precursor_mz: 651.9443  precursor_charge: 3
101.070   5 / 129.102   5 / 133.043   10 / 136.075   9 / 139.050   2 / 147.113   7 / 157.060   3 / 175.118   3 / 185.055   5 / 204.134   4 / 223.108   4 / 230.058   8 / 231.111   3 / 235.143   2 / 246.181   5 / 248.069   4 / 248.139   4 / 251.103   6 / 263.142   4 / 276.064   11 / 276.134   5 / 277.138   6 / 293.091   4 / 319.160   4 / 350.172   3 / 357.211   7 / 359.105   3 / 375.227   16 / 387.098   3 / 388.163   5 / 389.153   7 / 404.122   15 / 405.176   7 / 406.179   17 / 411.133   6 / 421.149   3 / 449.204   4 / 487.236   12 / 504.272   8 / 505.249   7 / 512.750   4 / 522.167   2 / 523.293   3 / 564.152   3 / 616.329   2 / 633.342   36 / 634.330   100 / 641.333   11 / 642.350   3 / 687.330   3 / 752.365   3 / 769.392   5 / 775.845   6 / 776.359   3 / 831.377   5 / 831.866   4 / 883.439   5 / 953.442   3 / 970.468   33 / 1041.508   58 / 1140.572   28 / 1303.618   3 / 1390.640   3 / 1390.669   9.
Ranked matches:
  C(cam)DQC(cam)SYVASNQHEVTR, 99%
PTMs: carbamidomethylation on C1 and carbamidomethylation on C4; Molecular formula: C77H120N26O30S2; Monoisotopic mass: 1952.8105 Da; Explained intensity: 43%; Cleavages seen: 11 of 15; Neutral mass: 1952.811 Da
Fragment assignments:
101.070 → Q immonium
133.043 → a1
136.075 → Y immonium
175.118 → y1
223.108 → SY-CO internal
248.069 → a2
251.103 → SY internal
276.064 → b2
350.172 → SYV internal
387.098 → b3-NH3
404.122 → b3
411.133 → C(cam)SY internal
504.272 → y4
564.152 → b4
641.333 → y5
687.330 → y12-NH3^2+
752.365 → y6-NH3
769.392 → y6
775.845 → y13^2+
883.439 → y7
953.442 → y8-NH3
970.468 → y8
1041.508 → y9
1140.572 → y10
1390.669 → y12

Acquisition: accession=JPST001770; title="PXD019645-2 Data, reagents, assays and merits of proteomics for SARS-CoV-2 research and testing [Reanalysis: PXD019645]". Proteins were subjected to digestion with trypsin. Acquisition was done on Orbitrap Fusion Lumos.